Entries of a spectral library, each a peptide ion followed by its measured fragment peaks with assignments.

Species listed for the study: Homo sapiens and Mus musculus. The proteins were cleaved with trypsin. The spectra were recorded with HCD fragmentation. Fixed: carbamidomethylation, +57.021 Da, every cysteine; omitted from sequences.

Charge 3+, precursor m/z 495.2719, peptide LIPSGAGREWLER
m/z 629.32 I 100 id y(11)^2; m/z 580.79 I 60 id y(10)^2; m/z 120.08 I 45; m/z 470.00 I 40; m/z 199.18 I 37 id a(2)
m/z 467.31 I 33; m/z 469.75 I 33; m/z 419.88 I 30 id y(11)^3; m/z 537.28 I 22 id y(9)^2; m/z 175.12 I 21 id y(1)
m/z 173.13 I 12; m/z 110.07 I 12; m/z 474.25 I 11; m/z 131.08 I 11; m/z 129.10 I 10
m/z 136.08 I 10; m/z 159.08 I 10; m/z 262.15 I 10; m/z 227.18 I 9 id b(2); m/z 474.50 I 9
m/z 180.10 I 9; m/z 147.11 I 8; m/z 620.81 I 8 id y(11)-NH3^2; m/z 191.12 I 8; m/z 113.07 I 8
m/z 630.31 I 8; m/z 130.09 I 8; m/z 727.30 I 7; m/z 304.16 I 7 id y(2); m/z 663.31 I 7
m/z 620.32 I 7 id y(11)-H2O^2; m/z 201.12 I 6; m/z 157.10 I 6; m/z 1083.52 I 5; m/z 477.24 I 5
m/z 465.25 I 5; m/z 327.21 I 5; m/z 1143.55 I 5 id y(10)-NH3; m/z 810.34 I 5; m/z 538.94 I 5
m/z 185.09 I 5; m/z 585.79 I 5; m/z 522.20 I 4; m/z 288.13 I 4; m/z 572.28 I 4 id y(10)-NH3^2
m/z 531.29 I 4; m/z 554.96 I 4; m/z 619.31 I 4; m/z 183.11 I 3; m/z 185.17 I 3
m/z 722.32 I 3; m/z 662.34 I 3; m/z 219.11 I 3; m/z 465.50 I 3; m/z 590.30 I 3
m/z 522.29 I 3; m/z 728.32 I 3; m/z 143.12 I 3; m/z 517.29 I 3; m/z 462.23 I 3
m/z 1056.52 I 3 id y(9)-NH3; m/z 112.09 I 3 id Imm-R-NH3; m/z 874.35 I 3; m/z 928.47 I 3 id y(7)-NH3; m/z 471.27 I 3
m/z 130.07 I 3; m/z 638.31 I 3; m/z 197.13 I 3; m/z 115.09 I 3; m/z 635.29 I 3
m/z 823.37 I 3; m/z 611.31 I 3; m/z 249.16 I 3; m/z 603.33 I 3 id y(4); m/z 668.36 I 2
m/z 141.07 I 2; m/z 571.79 I 2 id y(10)-H2O^2; m/z 677.36 I 2; m/z 732.37 I 2 id y(5); m/z 261.13 I 2
m/z 375.24 I 2; m/z 391.19 I 2; m/z 448.26 I 2; m/z 417.20 I 2; m/z 221.13 I 2
m/z 745.38 I 2; m/z 797.38 I 2; m/z 197.10 I 2; m/z 601.31 I 2; m/z 694.36 I 2
m/z 576.31 I 2; m/z 169.13 I 2; m/z 737.37 I 2; m/z 430.22 I 2; m/z 525.25 I 2
m/z 451.49 I 2; m/z 753.40 I 2; m/z 116.07 I 2; m/z 986.47 I 2; m/z 141.10 I 2
Certainty: near certain, 99%

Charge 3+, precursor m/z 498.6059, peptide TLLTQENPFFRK
m/z 187.14 I 100 id a(2); m/z 634.36 I 35; m/z 371.24 I 30; m/z 199.18 I 28 id internal LL-CO; m/z 215.14 I 25 id b(2)
m/z 694.40 I 22 id y(5); m/z 227.17 I 20 id internal LL; m/z 937.49 I 19 id y(7); m/z 897.48 I 17 id b(8); m/z 583.80 I 16 id y(9)^2
m/z 640.34 I 15 id y(10)^2; m/z 808.44 I 14 id y(6); m/z 577.82 I 13; m/z 175.12 I 10; m/z 136.08 I 10
m/z 230.11 I 10 id internal TQ; m/z 631.33 I 9 id y(10)-H2O^2; m/z 129.10 I 9 id y(1)-H2O; m/z 521.28 I 9; m/z 120.08 I 9 id Imm-F
m/z 147.11 I 8 id y(1); m/z 1065.55 I 8 id y(8); m/z 119.08 I 7; m/z 784.40 I 6; m/z 809.43 I 6
m/z 690.90 I 6; m/z 143.12 I 6; m/z 566.31 I 6; m/z 359.15 I 5 id internal TQE; m/z 272.17 I 5
m/z 347.70 I 5 id y(5)^2; m/z 524.76 I 5 id y(8)-NH3^2; m/z 197.13 I 5 id b(2)-H2O; m/z 920.47 I 4 id y(7)-NH3; m/z 130.09 I 4 id y(1)-NH3
m/z 1173.55 I 4; m/z 1048.55 I 4; m/z 195.08 I 4; m/z 291.23 I 4; m/z 185.16 I 4
m/z 338.77 I 4; m/z 325.19 I 4; m/z 152.87 I 4; m/z 201.12 I 3; m/z 175.38 I 3
m/z 348.01 I 3
Certainty: near certain, 99%